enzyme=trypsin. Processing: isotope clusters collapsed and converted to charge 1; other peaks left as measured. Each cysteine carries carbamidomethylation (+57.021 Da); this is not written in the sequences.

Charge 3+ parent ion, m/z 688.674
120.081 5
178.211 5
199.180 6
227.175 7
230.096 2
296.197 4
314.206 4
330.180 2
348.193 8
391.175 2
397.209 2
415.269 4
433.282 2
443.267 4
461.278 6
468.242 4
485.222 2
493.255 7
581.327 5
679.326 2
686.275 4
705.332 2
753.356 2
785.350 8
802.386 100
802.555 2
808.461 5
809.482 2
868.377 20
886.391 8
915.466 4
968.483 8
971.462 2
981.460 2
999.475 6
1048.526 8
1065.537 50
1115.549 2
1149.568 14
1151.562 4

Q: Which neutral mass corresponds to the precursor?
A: The neutral mass is 2063.000 Da, from (m/z − 1.00728) × 3.

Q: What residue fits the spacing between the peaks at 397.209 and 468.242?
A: Peak-to-peak difference 71.033; matches alanine (A), residue mass 71.037.

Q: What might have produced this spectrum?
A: SPCGHFVTLPCNILASYK, probability 99%

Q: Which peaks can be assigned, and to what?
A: 397.209 is y(3)+; 468.242 is y(4)+; 581.327 is y(5)+; 808.461 is y(7)+; 968.483 is y(8)+; 1065.537 is y(9)+; 686.275 is b(6)+; 785.350 is b(7)+; 886.391 is b(8)+; 999.475 is b(9)+; 1048.526 is y(9)-NH3+; 868.377 is b(8)-H2O+; 981.460 is b(9)-H2O+; 199.180 is IL-CO internal; 227.175 is IL internal; 296.197 is VTL-H2O internal; 314.206 is VTL internal; 330.180 is FVT-H2O internal; 348.193 is FVT internal; 461.278 is FVTL internal; 485.222 is LPCN internal; 120.081 is imm F

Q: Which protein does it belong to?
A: NFX1-type zinc finger-containing protein 1-like (LOC113498514, A0A7E5W1E6, Trichoplusia ni), residues 1503 to 1520.

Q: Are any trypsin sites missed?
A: Count: 0.

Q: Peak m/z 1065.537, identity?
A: The ion y(9)+ accounts for m/z 1065.537: the last 9 residues (PCNILASYK), charge 1+.

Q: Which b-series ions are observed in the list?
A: b6, b7, b8 and b9.